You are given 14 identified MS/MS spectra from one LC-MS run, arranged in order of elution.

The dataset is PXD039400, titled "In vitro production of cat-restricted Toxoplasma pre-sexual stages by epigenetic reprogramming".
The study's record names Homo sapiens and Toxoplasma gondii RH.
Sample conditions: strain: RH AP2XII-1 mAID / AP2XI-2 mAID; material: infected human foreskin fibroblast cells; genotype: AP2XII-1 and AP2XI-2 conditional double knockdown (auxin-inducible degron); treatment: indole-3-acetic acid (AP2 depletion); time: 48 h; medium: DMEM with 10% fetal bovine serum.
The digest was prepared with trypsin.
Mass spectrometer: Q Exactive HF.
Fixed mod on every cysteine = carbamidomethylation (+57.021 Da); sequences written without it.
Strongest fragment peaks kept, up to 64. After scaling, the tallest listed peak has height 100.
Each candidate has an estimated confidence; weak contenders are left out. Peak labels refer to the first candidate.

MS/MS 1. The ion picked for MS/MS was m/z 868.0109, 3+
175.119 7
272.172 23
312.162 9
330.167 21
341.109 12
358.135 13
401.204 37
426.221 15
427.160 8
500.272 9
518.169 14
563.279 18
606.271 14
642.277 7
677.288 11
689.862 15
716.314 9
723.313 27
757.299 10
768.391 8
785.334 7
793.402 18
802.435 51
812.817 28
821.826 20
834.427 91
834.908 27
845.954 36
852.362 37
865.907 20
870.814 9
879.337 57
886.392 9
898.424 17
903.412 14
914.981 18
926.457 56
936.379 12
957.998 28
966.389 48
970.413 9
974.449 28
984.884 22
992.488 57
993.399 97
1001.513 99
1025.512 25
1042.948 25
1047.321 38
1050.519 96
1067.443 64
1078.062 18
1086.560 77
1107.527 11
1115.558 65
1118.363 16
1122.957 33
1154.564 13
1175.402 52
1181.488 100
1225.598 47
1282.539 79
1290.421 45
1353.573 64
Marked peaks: 175.119 (y1 +R); 426.221 (y3 +NH); 563.279 (y4 +H); 723.313 (y5 +C); 852.362 (y6 +E); 966.389 (y7 +N); 1067.443 (y8 +T); 1181.488 (y9 +N); 1282.539 (y10 +T); 1353.573 (y11 +A); 677.288 (y11++); 757.299 (y12++ +C); 821.826 (y13++ +E); 879.337 (y14++ +D); 993.399 (y16++ +DI); 1042.948 (y17++ +V); 1122.957 (y18++ +C); 358.135 (b3 +DNQ); 518.169 (b4 +C); 812.817 (y13-H2O++); 870.814 (y14-NH3++); 984.884 (y16-NH3++); 341.109 (b3-NH3)
Leading candidate: DNQCVDIDECATNTNECHNHR
Confidence in the match: 0.99
Formula: C98H152N36O42S3 | Cleavages seen: 16 of 20 | From protein: Microneme protein MIC12 (BN1205_109190, B9QP44)

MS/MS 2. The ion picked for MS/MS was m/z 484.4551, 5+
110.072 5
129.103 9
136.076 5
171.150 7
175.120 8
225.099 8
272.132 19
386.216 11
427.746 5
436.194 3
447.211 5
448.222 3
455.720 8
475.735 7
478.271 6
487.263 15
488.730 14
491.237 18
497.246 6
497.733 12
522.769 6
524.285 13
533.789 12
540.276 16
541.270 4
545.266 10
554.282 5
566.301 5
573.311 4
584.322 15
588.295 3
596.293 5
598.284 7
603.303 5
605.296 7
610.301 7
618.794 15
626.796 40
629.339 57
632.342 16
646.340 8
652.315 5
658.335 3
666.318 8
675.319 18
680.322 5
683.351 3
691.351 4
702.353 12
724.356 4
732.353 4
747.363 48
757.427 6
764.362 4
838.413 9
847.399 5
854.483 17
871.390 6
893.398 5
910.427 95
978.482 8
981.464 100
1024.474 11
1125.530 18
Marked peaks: 175.120 (y1 +R); 629.339 (y6); 757.427 (y7 +K); 854.483 (y8 +P); 427.746 (y8++); 478.271 (y9++ +T); 764.362 (b8); 893.398 (b9 +E); 447.211 (b9++); 497.733 (b10++ +T); 554.282 (b11++ +L); 618.794 (b12++ +E); 732.353 (b14++ +VQ); 386.216 (y4-H2O); 533.789 (y10-NH3++); 588.295 (b6-H2O); 488.730 (b10-H2O++); 545.266 (b11-H2O++); 110.072 (H immonium)
Leading candidate: GGEKPHGTETLEVQTPKPQASAR
Confidence in the match: 0.90
Formula: C102H168N32O36 | Cleavages seen: 10 of 22 | From protein: HEAT repeat-containing protein 1 (BN1205_095120, B6KAG9)

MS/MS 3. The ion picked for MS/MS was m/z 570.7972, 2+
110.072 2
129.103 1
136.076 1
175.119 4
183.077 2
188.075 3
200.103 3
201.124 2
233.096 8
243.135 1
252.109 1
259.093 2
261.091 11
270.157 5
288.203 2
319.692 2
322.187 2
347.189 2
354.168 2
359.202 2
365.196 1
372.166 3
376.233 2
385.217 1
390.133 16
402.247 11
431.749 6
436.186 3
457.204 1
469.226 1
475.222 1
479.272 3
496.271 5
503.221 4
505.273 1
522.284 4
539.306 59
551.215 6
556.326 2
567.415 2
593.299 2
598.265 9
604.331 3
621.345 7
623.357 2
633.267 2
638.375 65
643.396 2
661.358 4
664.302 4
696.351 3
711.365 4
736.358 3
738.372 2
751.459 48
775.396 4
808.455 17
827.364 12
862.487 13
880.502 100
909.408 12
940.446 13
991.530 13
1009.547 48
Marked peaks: 175.119 (y1 +R); 288.203 (y2 +I); 402.247 (y3 +N); 539.306 (y4 +H); 270.157 (y4++); 638.375 (y5 +V); 319.692 (y5++); 751.459 (y6 +L); 376.233 (y6++); 880.502 (y7 +E); 1009.547 (y8 +E); 505.273 (y8++); 261.091 (b2 +ME); 390.133 (b3 +E); 503.221 (b4 +L); 385.217 (y3-NH3); 522.284 (y4-NH3); 621.345 (y5-NH3); 862.487 (y7-H2O); 431.749 (y7-H2O++); 991.530 (y8-H2O); 496.271 (y8-H2O++); 233.096 (a2); 475.222 (a4); 243.135 (internal-EL); 252.109 (internal-HN); 259.093 (internal-EE); 365.196 (internal-HNI); 110.072 (H immonium)
Leading candidate: MEELVHNIR
Confidence in the match: 0.99
Formula: C48H81N15O15S | Cleavages seen: 8 of 8 | From protein: Elongation factor 2, putative (BN1205_043820, B6KID3)
Looks chimeric with: AHLM(+15.99)EIQVNGGTVAEK [z=3] - 322.187 (b3); 469.226 (b4); 598.265 (b5); 604.331 (y6); 775.396 (y8)

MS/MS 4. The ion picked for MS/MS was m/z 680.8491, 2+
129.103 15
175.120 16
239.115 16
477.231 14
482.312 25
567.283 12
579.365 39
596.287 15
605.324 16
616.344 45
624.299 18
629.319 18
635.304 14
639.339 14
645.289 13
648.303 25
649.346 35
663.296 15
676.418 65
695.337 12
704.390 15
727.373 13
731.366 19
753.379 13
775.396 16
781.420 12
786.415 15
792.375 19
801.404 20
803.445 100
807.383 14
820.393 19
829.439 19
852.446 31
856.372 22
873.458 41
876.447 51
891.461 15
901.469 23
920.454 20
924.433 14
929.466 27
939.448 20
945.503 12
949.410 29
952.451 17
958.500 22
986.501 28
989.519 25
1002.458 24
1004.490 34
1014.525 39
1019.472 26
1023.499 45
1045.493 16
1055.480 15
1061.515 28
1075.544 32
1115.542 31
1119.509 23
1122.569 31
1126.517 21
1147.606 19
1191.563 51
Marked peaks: 477.231 (y5); 624.299 (y6 +F); 695.337 (y7 +A); 1023.499 (y10 +SQL); 1122.569 (y11 +V); 239.115 (b2 +TH); 129.103 (y1-H2O)
Leading candidate: THVSQLAFSADGK
Confidence in the match: 0.90
Formula: C59H93N17O20 | Cleavages seen: 5 of 12 | From protein: Uncharacterized protein (BN1205_054390, V4Z3D7)

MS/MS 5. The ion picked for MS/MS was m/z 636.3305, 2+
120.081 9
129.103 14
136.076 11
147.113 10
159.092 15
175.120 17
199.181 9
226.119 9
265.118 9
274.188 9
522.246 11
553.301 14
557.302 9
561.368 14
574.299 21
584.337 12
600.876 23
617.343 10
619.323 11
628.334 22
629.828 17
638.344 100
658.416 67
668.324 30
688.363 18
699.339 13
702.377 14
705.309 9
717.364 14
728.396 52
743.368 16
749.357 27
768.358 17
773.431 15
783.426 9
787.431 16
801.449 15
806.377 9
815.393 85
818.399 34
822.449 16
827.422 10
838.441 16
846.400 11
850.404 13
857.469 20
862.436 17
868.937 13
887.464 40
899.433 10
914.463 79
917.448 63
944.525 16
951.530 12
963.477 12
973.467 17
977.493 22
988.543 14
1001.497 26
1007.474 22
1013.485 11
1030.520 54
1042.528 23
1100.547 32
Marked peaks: 175.120 (y1 +R); 717.364 (y6); 846.400 (y7 +E); 917.448 (y8 +A); 1030.520 (y9 +L); 699.339 (y6-H2O); 899.433 (y8-H2O); 1013.485 (y9-NH3)
Leading candidate: QLLAEQLADDR
Confidence in the match: 0.90
Formula: C53H90N16O20 | Cleavages seen: 5 of 10 | From protein: Isoform A of Syntaxin-16 (STX16, O14662-2)
Looks chimeric with: TAWVFDDKYK [z=2] - 147.113 (y1); 553.301 (y4); 668.324 (y5); 815.393 (y6); 914.463 (y7); 1100.547 (y8)

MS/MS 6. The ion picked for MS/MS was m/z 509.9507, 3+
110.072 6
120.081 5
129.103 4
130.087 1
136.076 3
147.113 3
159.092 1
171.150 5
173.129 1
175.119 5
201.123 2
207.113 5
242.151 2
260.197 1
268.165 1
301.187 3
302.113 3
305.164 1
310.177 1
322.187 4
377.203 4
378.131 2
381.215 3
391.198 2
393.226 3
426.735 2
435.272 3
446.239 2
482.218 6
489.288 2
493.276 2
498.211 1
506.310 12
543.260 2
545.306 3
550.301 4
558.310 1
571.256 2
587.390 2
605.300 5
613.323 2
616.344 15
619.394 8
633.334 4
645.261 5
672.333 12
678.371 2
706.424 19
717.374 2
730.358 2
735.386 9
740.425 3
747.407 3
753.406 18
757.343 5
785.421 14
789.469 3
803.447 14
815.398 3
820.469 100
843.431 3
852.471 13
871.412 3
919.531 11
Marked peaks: 175.119 (y1 +R); 446.239 (y4 +AAE); 545.306 (y5 +V); 616.344 (y6 +A); 753.406 (y7 +H); 377.203 (y7++); 852.471 (y8 +V); 426.735 (y8++); 678.371 (y12++); 735.386 (y7-H2O); 613.323 (y11-NH3++); 268.165 (b3-H2O); 242.151 (internal-AVA); 391.198 (internal-QYV); 110.072 (H immonium); 136.076 (Y immonium)
Leading candidate: ATLQYVVHAVAAER
Confidence in the match: 0.99
Formula: C68H110N20O20 | Cleavages seen: 7 of 13 | From protein: Conserved oligomeric Golgi complex subunit 6 (BN1205_064900, V4ZJ50)

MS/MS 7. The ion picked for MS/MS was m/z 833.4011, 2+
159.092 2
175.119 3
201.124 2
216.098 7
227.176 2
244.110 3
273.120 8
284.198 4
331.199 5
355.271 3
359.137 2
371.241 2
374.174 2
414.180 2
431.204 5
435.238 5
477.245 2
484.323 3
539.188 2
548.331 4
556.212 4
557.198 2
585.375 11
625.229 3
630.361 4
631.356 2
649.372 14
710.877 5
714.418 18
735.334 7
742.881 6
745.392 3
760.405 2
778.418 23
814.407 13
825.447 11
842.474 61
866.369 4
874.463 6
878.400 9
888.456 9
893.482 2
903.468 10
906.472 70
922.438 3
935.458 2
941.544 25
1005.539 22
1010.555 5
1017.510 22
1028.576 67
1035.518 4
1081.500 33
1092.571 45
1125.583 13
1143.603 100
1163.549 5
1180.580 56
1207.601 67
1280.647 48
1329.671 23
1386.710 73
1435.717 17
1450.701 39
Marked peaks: 175.119 (y1 +R); 435.238 (y3 +M(+15.99)I); 649.372 (y5 +TI); 778.418 (y6 +E); 906.472 (y7 +Q); 1005.539 (y8 +V); 1092.571 (y9 +S); 1207.601 (y10 +D); 1450.701 (y12 +GW); 216.098 (b2 +SQ); 273.120 (b3 +G); 371.241 (y3-CH4SO); 484.323 (y4-CH4SO); 585.375 (y5-CH4SO); 631.356 (y5-H2O); 714.418 (y6-CH4SO); 760.405 (y6-H2O); 842.474 (y7-CH4SO); 888.456 (y7-H2O); 941.544 (y8-CH4SO); 1028.576 (y9-CH4SO); 1143.603 (y10-CH4SO); 1386.710 (y12-CH4SO); 556.212 (b5-H2O); 557.198 (b5-NH3); 359.137 (internal-GWD); 159.092 (W immonium)
Leading candidate: SQGWDSVQETIM(+15.99)IR
Confidence in the match: 0.99
Formula: C70H112N20O25S | Cleavages seen: 10 of 13 | From protein: Eukaryotic translation initiation factor 3 subunit 10, putative (BN1205_047740, B9PUT9)

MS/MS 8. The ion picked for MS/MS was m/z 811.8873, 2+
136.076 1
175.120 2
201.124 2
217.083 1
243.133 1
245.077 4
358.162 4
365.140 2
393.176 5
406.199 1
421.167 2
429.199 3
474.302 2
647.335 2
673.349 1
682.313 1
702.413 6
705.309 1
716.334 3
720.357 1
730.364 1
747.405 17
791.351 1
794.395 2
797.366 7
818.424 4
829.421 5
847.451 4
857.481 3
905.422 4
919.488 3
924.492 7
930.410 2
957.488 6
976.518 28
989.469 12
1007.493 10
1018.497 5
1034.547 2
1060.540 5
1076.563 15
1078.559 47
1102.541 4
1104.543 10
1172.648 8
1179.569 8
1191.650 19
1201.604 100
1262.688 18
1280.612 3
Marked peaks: 175.120 (y1 +R); 647.335 (y5); 847.451 (y7 +SL); 1007.493 (y8 +C); 1179.569 (y10 +TA); 1280.612 (y11 +T); 989.469 (y8-H2O); 201.124 (a2)
Leading candidate: DINTTACSLTEELR
Confidence in the match: 0.90
Formula: C65H111N19O27S | Cleavages seen: 6 of 13 | From protein: TPR domain-containing protein (BN1205_083045, V4Z0B6)

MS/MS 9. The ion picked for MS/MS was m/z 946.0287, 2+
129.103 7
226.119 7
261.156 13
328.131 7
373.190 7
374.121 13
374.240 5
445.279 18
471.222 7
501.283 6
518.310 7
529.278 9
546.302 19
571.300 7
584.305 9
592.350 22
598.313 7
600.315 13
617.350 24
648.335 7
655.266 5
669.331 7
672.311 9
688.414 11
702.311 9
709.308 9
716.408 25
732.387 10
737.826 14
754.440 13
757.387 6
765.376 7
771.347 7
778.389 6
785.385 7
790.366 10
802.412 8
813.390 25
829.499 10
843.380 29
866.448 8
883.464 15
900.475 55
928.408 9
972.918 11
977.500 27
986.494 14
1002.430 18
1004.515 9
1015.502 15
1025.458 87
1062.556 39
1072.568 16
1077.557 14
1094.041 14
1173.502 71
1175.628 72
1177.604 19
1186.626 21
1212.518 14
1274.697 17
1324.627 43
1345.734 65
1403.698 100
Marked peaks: 261.156 (y2 +NK); 374.240 (y3 +L); 445.279 (y4 +A); 592.350 (y5 +F); 1062.556 (y9); 1175.628 (y10 +I); 1274.697 (y11 +V); 1345.734 (y12 +A); 546.302 (b5); 617.350 (b6 +A); 716.408 (b7 +V); 829.499 (b8 +I); 1072.568 (b10 +NE); 1186.626 (b11 +N); 129.103 (y1-H2O); 688.414 (y6-NH3); 226.119 (b2-NH3); 373.190 (b3-NH3); 529.278 (b5-NH3); 600.315 (b6-NH3); 518.310 (a5); 471.222 (internal-INEN)
Leading candidate: KNFGVAVINENLFALNK
Confidence in the match: 0.99
Formula: C87H139N23O24 | Cleavages seen: 10 of 16 | From protein: Pyrophosphate--fructose 6-phosphate 1-phosphotransferase (BN1205_067980, B9Q857)

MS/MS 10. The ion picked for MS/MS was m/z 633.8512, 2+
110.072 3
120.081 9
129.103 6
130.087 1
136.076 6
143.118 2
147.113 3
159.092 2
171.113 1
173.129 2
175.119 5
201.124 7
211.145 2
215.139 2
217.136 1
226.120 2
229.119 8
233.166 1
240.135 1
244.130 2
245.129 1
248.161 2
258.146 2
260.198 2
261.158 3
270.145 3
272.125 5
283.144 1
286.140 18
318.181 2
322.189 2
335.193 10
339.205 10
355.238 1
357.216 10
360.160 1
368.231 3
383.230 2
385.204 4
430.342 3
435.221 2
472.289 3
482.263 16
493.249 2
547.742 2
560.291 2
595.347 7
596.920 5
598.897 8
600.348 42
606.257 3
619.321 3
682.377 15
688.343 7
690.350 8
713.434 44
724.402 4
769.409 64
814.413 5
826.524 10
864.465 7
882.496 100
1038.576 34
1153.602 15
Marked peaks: 147.113 (y1 +K); 248.161 (y2 +T); 335.193 (y3 +S); 482.263 (y4 +F); 595.347 (y5 +L); 682.377 (y6 +S); 769.409 (y7 +S); 882.496 (y8 +L); 1038.576 (y10 +GV); 1153.602 (y11 +D); 229.119 (b2 +LD); 286.140 (b3 +G); 385.204 (b4 +V); 129.103 (y1-H2O); 130.087 (y1-NH3); 201.124 (a2); 258.146 (a3); 357.216 (a4); 233.166 (internal-LF-CO); 261.158 (internal-LF); 272.125 (internal-DGV); 435.221 (internal-SSLF); 120.081 (F immonium)
Leading candidate: LDGVLSSLFSTK
Confidence in the match: 0.99
Formula: C57H95N13O19 | Cleavages seen: 11 of 11 | From protein: Conserved oligomeric Golgi complex subunit 5 helical domain-containing protein (BN1205_000630, A0A125YRR0)

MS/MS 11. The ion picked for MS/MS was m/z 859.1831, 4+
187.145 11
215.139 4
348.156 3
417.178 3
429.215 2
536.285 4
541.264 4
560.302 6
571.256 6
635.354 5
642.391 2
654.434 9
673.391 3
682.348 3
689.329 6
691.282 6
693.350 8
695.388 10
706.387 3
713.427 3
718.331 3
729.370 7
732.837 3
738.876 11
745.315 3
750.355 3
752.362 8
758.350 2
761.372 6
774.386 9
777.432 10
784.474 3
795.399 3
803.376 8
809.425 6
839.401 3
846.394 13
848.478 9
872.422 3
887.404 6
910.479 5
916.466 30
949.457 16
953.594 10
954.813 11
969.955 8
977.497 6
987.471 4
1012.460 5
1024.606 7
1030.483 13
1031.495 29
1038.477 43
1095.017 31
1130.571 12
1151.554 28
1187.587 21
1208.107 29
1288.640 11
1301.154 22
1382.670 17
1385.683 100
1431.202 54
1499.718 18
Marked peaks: 560.302 (y4); 689.329 (y5 +E); 803.376 (y6 +N); 916.466 (y7 +L); 1031.495 (y8 +D); 1130.571 (y9 +V); 1187.587 (y10 +G); 1288.640 (y11 +T); 1385.683 (y12 +P); 693.350 (y12++); 1499.718 (y13 +N); 750.355 (y13++); 969.955 (y17++); 1038.477 (y18++ +H); 1095.017 (y19++ +L); 1151.554 (y20++ +L); 1208.107 (y21++ +L); 1301.154 (y23++ +SV); 1382.670 (y24++ +Y); 1431.202 (y25++ +P); 215.139 (b2 +TL); 187.145 (a2); 348.156 (internal-PYS); 673.391 (internal-PYSVLL)
Leading candidate: TLESAAPYSVLLLHACAHNPTGVDLNEAQWR
Confidence in the match: 0.99
Formula: C151H233N43O47S | Cleavages seen: 19 of 30

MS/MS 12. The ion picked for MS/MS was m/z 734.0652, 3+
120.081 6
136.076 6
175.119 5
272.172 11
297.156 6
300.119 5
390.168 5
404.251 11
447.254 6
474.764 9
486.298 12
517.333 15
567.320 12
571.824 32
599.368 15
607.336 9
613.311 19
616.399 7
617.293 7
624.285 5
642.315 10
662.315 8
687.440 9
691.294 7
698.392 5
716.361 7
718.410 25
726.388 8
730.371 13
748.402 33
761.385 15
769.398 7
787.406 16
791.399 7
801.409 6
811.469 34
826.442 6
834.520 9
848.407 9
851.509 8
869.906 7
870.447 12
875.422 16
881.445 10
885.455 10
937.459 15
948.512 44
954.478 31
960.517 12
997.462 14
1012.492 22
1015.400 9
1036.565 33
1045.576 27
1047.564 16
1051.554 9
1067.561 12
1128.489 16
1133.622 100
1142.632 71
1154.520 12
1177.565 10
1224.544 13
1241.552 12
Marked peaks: 404.251 (y4); 517.333 (y5 +L); 616.399 (y6 +V); 687.440 (y7 +A); 834.520 (y8 +F); 1036.565 (y10 +SD); 1133.622 (y11 +P); 567.320 (y11++); 954.478 (b10); 1067.561 (b11 +I); 599.368 (y6-NH3); 937.459 (b10-NH3); 300.119 (internal-PSD); 617.293 (internal-PSDFAV); 120.081 (F immonium)
Leading candidate: ANGVIFSHAGIPSDFAVLGLSK
Confidence in the match: 0.90
Formula: C101H158N26O29 | Cleavages seen: 8 of 21 | From protein: Ser/Thr phosphatase family protein (BN1205_058110, B9PX19)

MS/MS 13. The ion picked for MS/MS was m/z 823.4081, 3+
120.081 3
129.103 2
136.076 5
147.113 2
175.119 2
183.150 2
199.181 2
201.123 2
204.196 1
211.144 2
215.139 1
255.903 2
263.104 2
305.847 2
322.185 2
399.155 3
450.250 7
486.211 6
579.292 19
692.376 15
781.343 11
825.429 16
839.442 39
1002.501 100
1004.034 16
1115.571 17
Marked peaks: 175.119 (y1 +R); 322.185 (y2 +F); 450.250 (y3 +Q); 579.292 (y4 +E); 692.376 (y5 +L); 839.442 (y6 +F); 1002.501 (y7 +Y); 1115.571 (y8 +L); 201.123 (internal-SL); 120.081 (F immonium); 136.076 (Y immonium)
Leading candidate: FTDTPESLELGYLYFLEQFR
Confidence in the match: 0.90
Formula: C117H166N24O35 | Cleavages seen: 8 of 19 | From protein: Exportin 7, putative (BN1205_053090, B9PYV2)

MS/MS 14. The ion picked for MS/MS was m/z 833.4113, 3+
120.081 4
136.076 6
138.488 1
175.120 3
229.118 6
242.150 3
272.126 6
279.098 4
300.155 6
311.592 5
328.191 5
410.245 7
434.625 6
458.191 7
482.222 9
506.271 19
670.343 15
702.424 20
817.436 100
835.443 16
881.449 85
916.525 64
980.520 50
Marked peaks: 175.120 (y1 +R); 506.271 (y4 +LM(+15.99)A); 881.449 (y7 +DFL); 980.520 (y8 +V); 229.118 (b2 +EV); 328.191 (b3 +V); 670.343 (b7); 916.525 (y8-CH4SO); 272.126 (internal-EAA); 279.098 (internal-YD); 300.155 (internal-VEA); 120.081 (F immonium); 136.076 (Y immonium)
Leading candidate: EVVEAAAAEDAYDALVDFLLM(+15.99)AR
Confidence in the match: 0.90
Formula: C110H172N26O38S | Cleavages seen: 7 of 22 | From protein: Clathrin heavy chain (BN1205_084360, B9PTE8)